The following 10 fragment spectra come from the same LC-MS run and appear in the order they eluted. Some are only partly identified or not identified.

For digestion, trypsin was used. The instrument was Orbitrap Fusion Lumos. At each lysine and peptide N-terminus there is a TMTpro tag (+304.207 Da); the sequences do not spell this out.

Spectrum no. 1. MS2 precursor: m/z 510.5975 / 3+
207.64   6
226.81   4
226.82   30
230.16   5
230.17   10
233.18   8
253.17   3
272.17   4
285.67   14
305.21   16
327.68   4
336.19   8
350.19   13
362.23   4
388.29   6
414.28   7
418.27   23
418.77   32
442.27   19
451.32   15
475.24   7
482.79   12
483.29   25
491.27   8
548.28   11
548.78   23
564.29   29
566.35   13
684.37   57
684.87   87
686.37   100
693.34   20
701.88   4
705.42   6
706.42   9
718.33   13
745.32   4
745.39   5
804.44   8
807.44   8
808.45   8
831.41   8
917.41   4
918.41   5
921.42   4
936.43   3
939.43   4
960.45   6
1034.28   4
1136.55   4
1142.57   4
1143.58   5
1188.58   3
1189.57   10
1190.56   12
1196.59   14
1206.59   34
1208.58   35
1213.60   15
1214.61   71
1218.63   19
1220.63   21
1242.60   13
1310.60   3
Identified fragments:
475.24: y3 +WNR
718.33: y5 +NE
831.41: y6 +I
960.45: y7 +E
442.27: b1 +H
285.67: b2(2+) +Q
350.19: b3(2+) +E
414.28: a1
305.21: intact tag
Top hit: HQEINEWNR [high]
Chemical formula: C60[13C]7H101N19[15N]2O20; Precursor error: -0.0 ppm; Intensity explained: 10%

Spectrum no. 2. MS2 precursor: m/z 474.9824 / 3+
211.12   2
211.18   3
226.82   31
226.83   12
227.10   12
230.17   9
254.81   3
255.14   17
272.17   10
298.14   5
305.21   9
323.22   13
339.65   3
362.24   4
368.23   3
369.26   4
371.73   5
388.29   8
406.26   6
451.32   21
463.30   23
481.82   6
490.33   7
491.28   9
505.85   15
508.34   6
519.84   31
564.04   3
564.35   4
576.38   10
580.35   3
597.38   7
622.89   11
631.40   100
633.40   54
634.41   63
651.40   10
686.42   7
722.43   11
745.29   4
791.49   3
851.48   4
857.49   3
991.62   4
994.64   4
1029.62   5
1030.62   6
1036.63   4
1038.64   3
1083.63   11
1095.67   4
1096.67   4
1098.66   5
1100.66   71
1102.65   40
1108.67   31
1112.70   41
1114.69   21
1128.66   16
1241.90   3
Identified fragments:
272.17: y2 +PR
686.42: y6
369.26: b1(2+) +K
463.30: b3(2+) +ST
519.84: b4(2+) +I
576.38: b5(2+) +L
255.14: y2-NH3
368.23: y3-NH3
305.21: intact tag
Top hit: KSTILPR [low] / KSTLLPR [very low]
I/L variants: identical fragment masses.

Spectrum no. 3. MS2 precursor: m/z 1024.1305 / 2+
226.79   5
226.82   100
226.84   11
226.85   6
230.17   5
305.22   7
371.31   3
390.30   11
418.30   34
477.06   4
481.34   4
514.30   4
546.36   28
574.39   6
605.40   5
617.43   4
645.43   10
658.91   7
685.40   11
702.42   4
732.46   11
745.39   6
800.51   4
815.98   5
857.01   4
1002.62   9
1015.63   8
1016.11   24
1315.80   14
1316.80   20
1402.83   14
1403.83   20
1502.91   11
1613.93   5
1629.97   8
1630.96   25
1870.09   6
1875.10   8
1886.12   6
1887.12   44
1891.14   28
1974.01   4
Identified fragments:
685.40: y6
1315.80: y9 +PTK
1402.83: y10 +S
1629.97: y12 +QV
418.30: b1 +I
546.36: b2 +Q
645.43: b3 +V
732.46: b4 +S
390.30: a1
617.43: a3
1015.63: precursor-NH3(2+)
305.22: intact tag
1316.80: y9 13C
1403.83: y10 13C
Top hit: IQVSPTKPLATQR [high]
Chemical formula: C79[13C]14H161N21[15N]4O25; Precursor error: +0.9 ppm; Intensity explained: 36%

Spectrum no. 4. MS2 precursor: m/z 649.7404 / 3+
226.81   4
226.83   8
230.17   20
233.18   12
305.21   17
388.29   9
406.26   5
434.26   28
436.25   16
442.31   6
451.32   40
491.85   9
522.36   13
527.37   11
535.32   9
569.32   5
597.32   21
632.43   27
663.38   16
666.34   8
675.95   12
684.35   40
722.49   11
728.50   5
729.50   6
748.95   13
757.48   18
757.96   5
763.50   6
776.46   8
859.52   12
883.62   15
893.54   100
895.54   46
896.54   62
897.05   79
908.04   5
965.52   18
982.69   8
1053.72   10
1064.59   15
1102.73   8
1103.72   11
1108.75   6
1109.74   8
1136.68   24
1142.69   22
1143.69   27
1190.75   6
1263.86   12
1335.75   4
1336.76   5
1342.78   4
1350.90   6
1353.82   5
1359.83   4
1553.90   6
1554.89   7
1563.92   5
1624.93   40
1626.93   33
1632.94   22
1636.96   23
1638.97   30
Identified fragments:
451.32: y1 +K
883.62: y2 +K
442.31: y2(2+)
982.69: y3 +V
491.85: y3(2+)
1053.72: y4 +A
527.37: y4(2+)
1263.86: y6 +PL
632.43: y6(2+)
1350.90: y7 +S
675.95: y7(2+)
757.48: y8(2+) +Y
434.26: b1 +E
597.32: b2 +Y
684.35: b3 +S
965.52: b6 +PLA
1064.59: b7 +V
748.95: b8(2+) +K
666.34: b3-H2O
406.26: a1
569.32: a2
305.21: intact tag
Top hit: EYSPLAVKK [very high]
Chemical formula: C72[13C]21H154N14[15N]6O23; Precursor error: -1.5 ppm; Intensity explained: 31%

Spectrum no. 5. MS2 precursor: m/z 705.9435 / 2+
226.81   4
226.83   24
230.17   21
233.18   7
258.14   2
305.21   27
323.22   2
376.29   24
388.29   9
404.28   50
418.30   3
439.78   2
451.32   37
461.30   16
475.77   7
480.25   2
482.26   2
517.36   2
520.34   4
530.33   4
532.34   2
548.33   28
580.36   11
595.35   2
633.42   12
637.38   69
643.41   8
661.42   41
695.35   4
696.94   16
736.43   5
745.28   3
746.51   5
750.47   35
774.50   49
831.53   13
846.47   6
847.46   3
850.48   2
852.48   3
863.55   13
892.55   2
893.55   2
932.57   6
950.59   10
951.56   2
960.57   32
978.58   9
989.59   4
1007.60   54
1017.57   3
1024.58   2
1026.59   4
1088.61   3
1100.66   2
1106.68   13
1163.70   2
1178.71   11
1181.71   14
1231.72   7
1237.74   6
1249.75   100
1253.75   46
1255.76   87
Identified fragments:
451.32: y1 +K
580.36: y2 +E
637.38: y3 +G
750.47: y4 +L
863.55: y5 +L
950.59: y6 +S
1007.60: y7 +G
404.28: b1 +V
461.30: b2 +G
548.33: b3 +S
661.42: b4 +L
774.50: b5 +L
831.53: b6 +G
960.57: b7 +E
932.57: y6-H2O
989.59: y7-H2O
530.33: b3-H2O
643.41: b4-H2O
376.29: a1
520.34: a3
633.42: a4
746.51: a5
696.94: precursor-H2O(2+)
258.14: int. GSL
305.21: intact tag
Top hit: VGSLLGEK [very high]
Chemical formula: C51[13C]14H113N11[15N]4O18; Precursor error: -1.0 ppm; Intensity explained: 57%

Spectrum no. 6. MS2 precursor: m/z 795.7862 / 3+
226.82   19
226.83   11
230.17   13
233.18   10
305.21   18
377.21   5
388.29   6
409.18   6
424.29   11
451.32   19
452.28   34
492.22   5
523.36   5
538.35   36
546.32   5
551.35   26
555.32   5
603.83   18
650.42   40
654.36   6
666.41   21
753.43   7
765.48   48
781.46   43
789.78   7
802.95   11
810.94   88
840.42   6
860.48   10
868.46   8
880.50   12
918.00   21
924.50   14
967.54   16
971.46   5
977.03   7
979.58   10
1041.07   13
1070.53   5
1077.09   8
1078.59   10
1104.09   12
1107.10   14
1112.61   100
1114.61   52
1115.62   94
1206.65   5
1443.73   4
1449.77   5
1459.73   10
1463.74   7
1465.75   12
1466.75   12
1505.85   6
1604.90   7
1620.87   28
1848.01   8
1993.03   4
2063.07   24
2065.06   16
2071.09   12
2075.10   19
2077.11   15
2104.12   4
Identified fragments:
451.32: y1 +K
538.35: y2 +S
666.41: y3 +Q
765.48: y4 +V
880.50: y5 +D
979.58: y6 +V
1604.90: y12
802.95: y12(2+)
868.46: y13(2+) +M
918.00: y14(2+) +V
967.54: y15(2+) +V
452.28: b1 +F
551.35: b2 +V
650.42: b3 +V
781.46: b4 +M
546.32: b7(2+) +PGR
1206.65: b8 +D
603.83: b8(2+)
654.36: b9(2+) +T
1505.85: b11 +VV
753.43: b11(2+)
1620.87: b12 +D
810.94: b12(2+)
860.48: b13(2+) +V
1848.01: b14 +Q
924.50: b14(2+)
424.29: a1
523.36: a2
789.78: precursor-H2O(3+)
305.21: intact tag
Top hit: FVVMPGRDTVVDVQSK [very high]
Chemical formula: C94[13C]14H179N23[15N]4O30S; Precursor error: -0.6 ppm; Intensity explained: 52%

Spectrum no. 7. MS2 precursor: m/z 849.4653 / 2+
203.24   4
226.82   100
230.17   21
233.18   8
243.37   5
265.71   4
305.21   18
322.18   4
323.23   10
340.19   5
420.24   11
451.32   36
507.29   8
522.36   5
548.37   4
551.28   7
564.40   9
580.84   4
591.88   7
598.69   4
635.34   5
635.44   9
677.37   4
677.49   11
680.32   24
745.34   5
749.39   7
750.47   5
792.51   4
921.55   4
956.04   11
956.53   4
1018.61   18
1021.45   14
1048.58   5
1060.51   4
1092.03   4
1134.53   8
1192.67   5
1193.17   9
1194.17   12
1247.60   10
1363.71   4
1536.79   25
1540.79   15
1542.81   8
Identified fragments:
451.32: y1 +K
564.40: y2 +L
677.49: y3 +L
792.51: y4 +D
921.55: y5 +E
1018.61: y6 +P
420.24: b1 +D
551.28: b2 +M
680.32: b3 +E
1021.45: b6 +PED
1134.53: b7 +L
1247.60: b8 +L
305.21: intact tag
Top hit: DMEPEDLLK [very high]
Chemical formula: C62[13C]14H126N12[15N]4O24S; Precursor error: -2.5 ppm; Intensity explained: 34%

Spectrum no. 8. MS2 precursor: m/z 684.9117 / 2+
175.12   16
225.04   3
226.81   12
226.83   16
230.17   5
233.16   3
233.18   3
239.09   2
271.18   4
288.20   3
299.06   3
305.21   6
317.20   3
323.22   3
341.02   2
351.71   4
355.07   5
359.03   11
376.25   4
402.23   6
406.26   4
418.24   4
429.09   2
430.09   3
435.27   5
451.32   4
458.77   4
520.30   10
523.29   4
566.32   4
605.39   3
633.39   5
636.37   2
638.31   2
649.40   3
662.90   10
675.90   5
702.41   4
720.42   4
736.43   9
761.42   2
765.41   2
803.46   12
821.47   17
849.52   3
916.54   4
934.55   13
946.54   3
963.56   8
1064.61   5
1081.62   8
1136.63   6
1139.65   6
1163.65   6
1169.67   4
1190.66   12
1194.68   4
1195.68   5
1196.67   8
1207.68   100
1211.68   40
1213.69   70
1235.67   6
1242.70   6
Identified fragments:
175.12: y1 +R
288.20: y2 +I
435.27: y3 +F
649.40: y5 +TI
736.43: y6 +S
849.52: y7 +I
963.56: y8 +N
406.26: b1 +T
520.30: b2 +N
633.39: b3 +I
720.42: b4 +S
821.47: b5 +T
934.55: b6 +I
1081.62: b7 +F
271.18: y2-NH3
418.24: y3-NH3
946.54: y8-NH3
702.41: b4-H2O
803.46: b5-H2O
916.54: b6-H2O
605.39: a3
675.90: precursor-H2O(2+)
305.21: intact tag
Top hit: TNISTIFIR [very high]
Chemical formula: C56[13C]7H106N14[15N]2O17; Precursor error: -0.7 ppm; Intensity explained: 27%

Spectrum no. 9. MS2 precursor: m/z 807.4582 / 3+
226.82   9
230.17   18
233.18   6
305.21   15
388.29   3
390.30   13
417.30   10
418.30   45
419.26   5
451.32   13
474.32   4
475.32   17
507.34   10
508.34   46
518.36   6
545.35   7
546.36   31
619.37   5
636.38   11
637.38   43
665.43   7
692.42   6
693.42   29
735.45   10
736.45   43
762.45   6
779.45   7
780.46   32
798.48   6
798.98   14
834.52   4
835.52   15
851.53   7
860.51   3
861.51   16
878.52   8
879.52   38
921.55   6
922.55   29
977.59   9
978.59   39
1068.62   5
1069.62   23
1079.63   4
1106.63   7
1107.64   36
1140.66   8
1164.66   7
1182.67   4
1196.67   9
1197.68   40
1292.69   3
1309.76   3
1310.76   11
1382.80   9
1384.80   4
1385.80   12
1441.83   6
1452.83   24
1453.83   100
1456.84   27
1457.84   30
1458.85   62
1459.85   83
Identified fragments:
419.26: b1 +N
305.21: intact tag
Top hit: NPLEQYYLVQGGFKR [low]
Another precursor seems to contribute: LGAFSVVEGK (2+), giving y1 451.32, b2 475.32, y2 508.34, b3 546.36, y3 637.38, b4 693.42, y4 736.45, b5 780.46, y5 835.52, b6 879.52, y6 922.55, b7 978.59, y7 1069.62, b8 1107.64, y8 1140.66, b9 1164.66, y9 1197.68

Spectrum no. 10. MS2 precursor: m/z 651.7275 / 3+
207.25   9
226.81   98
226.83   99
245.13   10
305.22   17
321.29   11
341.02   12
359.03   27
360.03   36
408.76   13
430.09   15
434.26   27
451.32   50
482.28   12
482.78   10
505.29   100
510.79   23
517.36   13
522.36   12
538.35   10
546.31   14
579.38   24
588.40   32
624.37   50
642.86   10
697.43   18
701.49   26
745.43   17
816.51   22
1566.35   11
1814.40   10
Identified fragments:
451.32: y1 +K
522.36: y2 +A
579.38: y3 +G
517.36: b2 +VL
588.40: b3 +A
701.49: b4 +L
816.51: b5 +D
305.22: intact tag
Top hit: VLALDM[+15.9949]GALVAGAK [very high]
Chemical formula: C75[13C]14H155N17[15N]4O24S; Precursor error: -1.0 ppm; Intensity explained: 23%